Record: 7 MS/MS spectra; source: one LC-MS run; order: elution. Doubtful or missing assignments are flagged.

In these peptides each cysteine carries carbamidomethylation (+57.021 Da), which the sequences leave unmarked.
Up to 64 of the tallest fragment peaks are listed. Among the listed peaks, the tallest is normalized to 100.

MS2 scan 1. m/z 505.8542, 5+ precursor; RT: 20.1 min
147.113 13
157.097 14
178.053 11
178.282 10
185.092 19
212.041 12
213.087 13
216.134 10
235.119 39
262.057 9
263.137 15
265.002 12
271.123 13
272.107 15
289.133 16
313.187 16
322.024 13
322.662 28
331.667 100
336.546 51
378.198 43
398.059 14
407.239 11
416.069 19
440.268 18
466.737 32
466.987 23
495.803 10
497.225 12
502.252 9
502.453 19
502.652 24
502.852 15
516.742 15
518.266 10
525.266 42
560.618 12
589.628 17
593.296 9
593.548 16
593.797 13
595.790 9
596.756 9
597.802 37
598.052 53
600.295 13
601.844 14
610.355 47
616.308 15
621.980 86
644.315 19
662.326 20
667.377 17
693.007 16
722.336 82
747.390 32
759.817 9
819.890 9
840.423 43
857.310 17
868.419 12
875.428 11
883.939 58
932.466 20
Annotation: 147.11: y1, 336.55: y8+++, 610.36: y10++, 407.24: y10+++, 667.38: y11++, 747.39: y12++, 840.42: y14++, 560.62: y14+++, 883.94: y15++, 589.63: y15+++, 932.47: y16++, 621.98: y16+++, 235.12: b2, 662.33: b6, 331.67: b6++, 516.74: b10++, 596.76: b11++, 759.82: b14++, 495.80: y8-NH3++, 601.84: y10-NH3++, 875.43: y15-NH3++, 644.32: b6-H2O, 322.66: b6-H2O++, 502.25: prec-H2O^5, 502.45: prec-NH3^5, 157.10: internal PS-CO, 185.09: internal PS, 213.09: internal PD, 216.13: internal SK, 313.19: internal PSK, 525.27: internal PSKPD, 502.65: prec-NH3^5 isotope, 502.85: prec-NH3^5 2nd isotope
Possible sequences:
1) HPSKPDPSGECNPDLRLRGHQK 90%

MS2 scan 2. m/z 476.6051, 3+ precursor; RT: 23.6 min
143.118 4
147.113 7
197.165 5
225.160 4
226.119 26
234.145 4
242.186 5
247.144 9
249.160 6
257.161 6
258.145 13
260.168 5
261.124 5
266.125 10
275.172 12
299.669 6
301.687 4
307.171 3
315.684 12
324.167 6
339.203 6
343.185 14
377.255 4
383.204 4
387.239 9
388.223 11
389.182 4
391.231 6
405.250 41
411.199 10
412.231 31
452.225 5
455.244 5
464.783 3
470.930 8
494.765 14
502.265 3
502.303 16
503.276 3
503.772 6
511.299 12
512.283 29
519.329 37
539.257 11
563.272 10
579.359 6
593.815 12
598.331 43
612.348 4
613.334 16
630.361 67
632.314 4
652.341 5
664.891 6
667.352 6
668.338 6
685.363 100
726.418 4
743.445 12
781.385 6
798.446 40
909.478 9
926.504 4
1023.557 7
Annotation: 147.11: y1, 275.17: y2, 412.23: y3, 511.30: y4, 598.33: y5, 299.67: y5++, 685.36: y6, 343.19: y6++, 798.45: y7, 926.50: y8, 1023.56: y9, 512.28: y9++, 593.82: y10++, 242.19: b2, 405.25: b3, 502.30: b4, 630.36: b5, 315.68: b5++, 743.45: b6, 257.16: y2-H2O, 258.15: y2-NH3, 667.35: y6-H2O, 668.34: y6-NH3, 909.48: y8-NH3, 455.24: y8-NH3++, 503.28: y9-H2O++, 503.77: y9-NH3++, 225.16: b2-NH3, 387.24: b3-H2O, 388.22: b3-NH3, 612.35: b5-H2O, 613.33: b5-NH3, 307.17: b5-NH3++, 726.42: b6-NH3, 377.26: a3, 470.93: prec-NH3+++, 226.12: internal PQ, 261.12: internal YP, 266.13: internal HQ, 324.17: internal SVH, 339.20: internal PQL, 389.18: internal YPQ, 411.20: internal SSVH, 452.23: internal SVHQ, 502.27: internal LYPQ
Possible sequences:
1) KLYPQLSSVHQK 99%

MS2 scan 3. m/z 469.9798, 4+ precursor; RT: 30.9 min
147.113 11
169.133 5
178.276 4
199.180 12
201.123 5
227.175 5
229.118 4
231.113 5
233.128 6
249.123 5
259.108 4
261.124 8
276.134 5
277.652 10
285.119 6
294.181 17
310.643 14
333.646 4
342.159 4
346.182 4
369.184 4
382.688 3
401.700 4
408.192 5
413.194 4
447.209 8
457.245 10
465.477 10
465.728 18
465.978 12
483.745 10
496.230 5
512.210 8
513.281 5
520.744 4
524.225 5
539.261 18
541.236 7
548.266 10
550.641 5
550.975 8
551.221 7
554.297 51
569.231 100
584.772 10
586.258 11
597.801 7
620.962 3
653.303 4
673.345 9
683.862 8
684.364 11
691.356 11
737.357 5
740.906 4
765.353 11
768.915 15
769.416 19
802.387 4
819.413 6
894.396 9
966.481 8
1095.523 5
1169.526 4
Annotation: 147.11: y1, 294.18: y2, 457.25: y3, 554.30: y4, 277.65: y4++, 691.36: y5, 346.18: y5++, 819.41: y6, 966.48: y7, 483.75: y7++, 1095.52: y8, 548.27: y8++, 597.80: y9++, 586.26: b5, 342.16: b6++, 802.39: y6-NH3, 401.70: y6-NH3++, 539.26: y8-H2O++, 512.21: b4-NH3, 569.23: b5-NH3, 285.12: b5-NH3++, 333.65: b6-NH3++, 765.35: b7-NH3, 382.69: b7-H2O++, 894.40: b8-NH3, 447.21: b8-H2O++, 520.74: b9-H2O++, 1169.53: b10-NH3, 584.77: b10-H2O++, 653.30: b11-H2O++, 465.48: prec-H2O++++, 465.73: prec-NH3++++, 201.12: internal VE-CO, 229.12: internal VE, 233.13: internal PY-CO, 261.12: internal PY, 276.13: internal FQ, 408.19: internal PYF, 413.19: internal FQH, 465.98: prec-NH3++++ isotope
Possible sequences:
1) QERDGPVEFQHPYFK 99%

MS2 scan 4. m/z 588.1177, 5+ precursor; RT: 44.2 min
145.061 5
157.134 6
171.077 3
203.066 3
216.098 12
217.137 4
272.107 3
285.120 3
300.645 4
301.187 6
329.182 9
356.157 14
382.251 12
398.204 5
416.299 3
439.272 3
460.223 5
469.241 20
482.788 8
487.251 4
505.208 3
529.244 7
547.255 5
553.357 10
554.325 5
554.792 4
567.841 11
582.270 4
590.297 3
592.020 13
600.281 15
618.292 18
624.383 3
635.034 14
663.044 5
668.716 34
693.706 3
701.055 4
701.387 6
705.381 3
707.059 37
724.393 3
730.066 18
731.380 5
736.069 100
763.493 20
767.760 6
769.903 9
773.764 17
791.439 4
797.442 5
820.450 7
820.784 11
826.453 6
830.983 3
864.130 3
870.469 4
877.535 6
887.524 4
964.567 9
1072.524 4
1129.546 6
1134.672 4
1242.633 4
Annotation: 416.30: y3, 553.36: y4, 763.49: y6, 382.25: y6++, 877.54: y7, 439.27: y7++, 964.57: y8, 482.79: y8++, 1134.67: y10, 567.84: y10++, 624.38: y11++, 830.98: y14++, 554.33: y14+++, 887.52: y15++, 592.02: y15+++, 635.03: y16+++, 668.72: y17+++, 707.06: y18+++, 736.07: y19+++, 773.76: y20+++, 797.44: y21+++, 826.45: y22+++, 145.06: b2, 216.10: b3, 329.18: b4, 460.22: b5, 547.26: b6, 618.29: b7, 731.38: b8, 529.24: b6-H2O, 600.28: b7-H2O, 301.19: a4, 590.30: a7, 203.07: internal SD
Possible sequences:
1) SGAIMSALSDTEIQREIGISNPLHRLK 99%

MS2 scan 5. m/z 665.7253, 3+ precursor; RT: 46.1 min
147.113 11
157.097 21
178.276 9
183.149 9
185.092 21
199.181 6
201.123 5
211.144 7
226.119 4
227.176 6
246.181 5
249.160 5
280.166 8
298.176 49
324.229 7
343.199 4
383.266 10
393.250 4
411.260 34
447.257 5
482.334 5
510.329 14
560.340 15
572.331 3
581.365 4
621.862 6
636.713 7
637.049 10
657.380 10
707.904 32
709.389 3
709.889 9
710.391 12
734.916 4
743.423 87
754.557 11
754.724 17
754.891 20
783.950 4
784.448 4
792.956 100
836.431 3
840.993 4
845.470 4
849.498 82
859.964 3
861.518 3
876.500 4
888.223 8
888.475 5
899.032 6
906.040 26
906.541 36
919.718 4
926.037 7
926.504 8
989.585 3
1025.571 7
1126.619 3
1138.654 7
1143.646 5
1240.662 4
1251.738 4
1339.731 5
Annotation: 147.11: y1, 246.18: y2, 447.26: y4, 560.34: y5, 845.47: y8, 1143.65: y11, 572.33: y11++, 621.86: y12++, 657.38: y13++, 707.90: y14++, 743.42: y15++, 792.96: y16++, 849.50: y17++, 906.04: y18++, 636.71: y19+++, 185.09: b2, 298.18: b3, 411.26: b4, 510.33: b5, 581.37: b6, 343.20: y3-NH3, 1126.62: y11-NH3, 734.92: y15-NH3++, 783.95: y16-H2O++, 784.45: y16-NH3++, 840.99: y17-NH3++, 280.17: b3-H2O, 393.25: b4-H2O, 157.10: a2, 383.27: a4, 482.33: a5, 183.15: internal PI-CO, 199.18: internal IL-CO, 201.12: internal IS, 211.14: internal PI, 227.18: internal IL, 324.23: internal PIL, 637.05: y19+++ isotope, 906.54: y18++ isotope
Possible sequences:
1) SPILVATAVAARGLDISNVK 99%

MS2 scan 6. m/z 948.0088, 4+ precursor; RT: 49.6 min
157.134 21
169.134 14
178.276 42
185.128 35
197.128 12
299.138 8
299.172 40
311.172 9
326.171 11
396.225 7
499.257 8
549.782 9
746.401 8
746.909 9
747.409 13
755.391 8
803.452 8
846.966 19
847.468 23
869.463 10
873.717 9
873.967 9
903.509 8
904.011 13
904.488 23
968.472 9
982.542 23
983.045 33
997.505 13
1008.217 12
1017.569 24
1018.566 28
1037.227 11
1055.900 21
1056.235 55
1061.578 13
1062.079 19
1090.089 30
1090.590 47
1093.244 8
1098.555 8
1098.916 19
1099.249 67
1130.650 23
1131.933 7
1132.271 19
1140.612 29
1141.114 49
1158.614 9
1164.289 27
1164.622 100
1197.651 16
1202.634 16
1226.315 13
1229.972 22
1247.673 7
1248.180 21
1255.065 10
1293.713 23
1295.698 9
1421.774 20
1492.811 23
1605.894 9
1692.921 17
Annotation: 904.49: y8, 1017.57: y9, 1130.65: y10, 1293.71: y11, 1421.77: y12, 1492.81: y13, 746.91: y13++, 1605.89: y14, 803.45: y14++, 1692.92: y15, 846.97: y15++, 903.51: y16++, 982.54: y18++, 1061.58: y20++, 1090.09: y21++, 1140.61: y22++, 1247.67: y24++, 1055.90: y31+++, 1098.92: y32+++, 1131.93: y33+++, 1164.29: y34+++, 185.13: b2, 299.17: b3, 396.23: b4, 746.40: b15-H2O++, 157.13: a2, 311.17: internal NPV, 326.17: internal PVE, 747.41: y13++ isotope, 847.47: y15++ isotope, 904.01: y16++ isotope, 983.05: y18++ isotope, 1018.57: y9 isotope, 1056.24: y31+++ isotope, 1062.08: y20++ isotope, 1090.59: y21++ isotope, 1099.25: y32+++ isotope, 1132.27: y33+++ isotope, 1141.11: y22++ isotope, 1164.62: y34+++ isotope, 1248.18: y24++ isotope
Possible sequences:
1) IANPVEGSSGRQVTITGSAASISLAQYLINARLSSEK 99%

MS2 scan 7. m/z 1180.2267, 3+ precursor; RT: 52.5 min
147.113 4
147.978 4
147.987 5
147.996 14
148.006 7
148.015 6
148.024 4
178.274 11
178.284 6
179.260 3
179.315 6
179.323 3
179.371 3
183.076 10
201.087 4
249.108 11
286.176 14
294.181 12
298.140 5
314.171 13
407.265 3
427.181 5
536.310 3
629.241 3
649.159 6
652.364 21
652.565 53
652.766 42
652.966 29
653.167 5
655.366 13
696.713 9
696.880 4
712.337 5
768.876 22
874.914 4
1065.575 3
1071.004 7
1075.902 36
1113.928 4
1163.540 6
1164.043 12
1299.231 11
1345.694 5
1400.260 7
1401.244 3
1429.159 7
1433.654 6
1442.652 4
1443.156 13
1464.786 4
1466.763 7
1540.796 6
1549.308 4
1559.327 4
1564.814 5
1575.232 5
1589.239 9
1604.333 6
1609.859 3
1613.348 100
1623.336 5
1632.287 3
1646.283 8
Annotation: 249.11: y2, 655.37: y6, 712.34: b11++, 768.88: b12++, 874.91: b14++, 1163.54: b18++, 1442.65: b24++, 1589.24: b27++, 1433.65: b24-H2O++, 1164.04: b18++ isotope
Possible sequences:
1) ERTWRSEYDSLLPDVYEWPESASSPPVITE 60%
2) something else 40%

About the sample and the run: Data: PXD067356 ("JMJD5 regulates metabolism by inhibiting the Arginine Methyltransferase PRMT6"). The study covers Homo sapiens and Mus musculus. Experimental condition: genotype: JMJD5 catalytically dead mutant. The proteins underwent trypsin digestion. Setup: Orbitrap Fusion Lumos, HCD.